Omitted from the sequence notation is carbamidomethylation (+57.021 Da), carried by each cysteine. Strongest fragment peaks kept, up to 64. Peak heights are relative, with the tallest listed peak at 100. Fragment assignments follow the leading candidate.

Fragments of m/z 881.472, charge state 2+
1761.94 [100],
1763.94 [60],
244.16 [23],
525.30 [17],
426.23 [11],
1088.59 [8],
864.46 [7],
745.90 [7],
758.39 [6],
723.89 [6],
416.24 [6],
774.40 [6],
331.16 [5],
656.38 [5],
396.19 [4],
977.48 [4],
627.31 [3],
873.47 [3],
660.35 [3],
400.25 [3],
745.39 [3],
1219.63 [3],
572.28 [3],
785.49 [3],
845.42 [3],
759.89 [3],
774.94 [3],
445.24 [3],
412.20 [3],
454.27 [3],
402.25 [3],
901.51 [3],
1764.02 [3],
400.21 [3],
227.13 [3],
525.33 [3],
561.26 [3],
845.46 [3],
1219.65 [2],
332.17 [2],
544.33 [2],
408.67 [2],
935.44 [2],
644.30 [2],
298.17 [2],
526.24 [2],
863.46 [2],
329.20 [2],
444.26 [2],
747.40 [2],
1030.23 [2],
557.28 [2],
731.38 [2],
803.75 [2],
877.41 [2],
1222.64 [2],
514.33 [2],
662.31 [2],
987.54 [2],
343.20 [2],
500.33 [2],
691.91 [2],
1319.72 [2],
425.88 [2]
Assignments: y2 +PK at 244.16, y4 +GV at 400.25, y8 at 785.49, y10 +SD at 987.54, y11 +T at 1088.59, y12 +M at 1219.63, y15^2 +GAV at 723.89, y16^2 +T at 774.40, b10 at 977.48, b16^2 at 759.89, y2-NH3 at 227.13, b3-H2O at 298.17, b5-H2O at 426.23, b6-H2O at 525.30, prec at 1761.94, SDK internal at 331.16
Proposed sequence: LTTGAVMTSDKGTVGVPK (90%)
Modifications: none
Share of listed intensity explained: 51%
Bonds covered: 8 of 17
Species: Caulobacter vibrioides

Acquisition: Biological source: Caulobacter vibrioides NA1000. The sample: strain: NA1000; material: whole cells. The protease used was trypsin. Recorded on timsTOF Pro.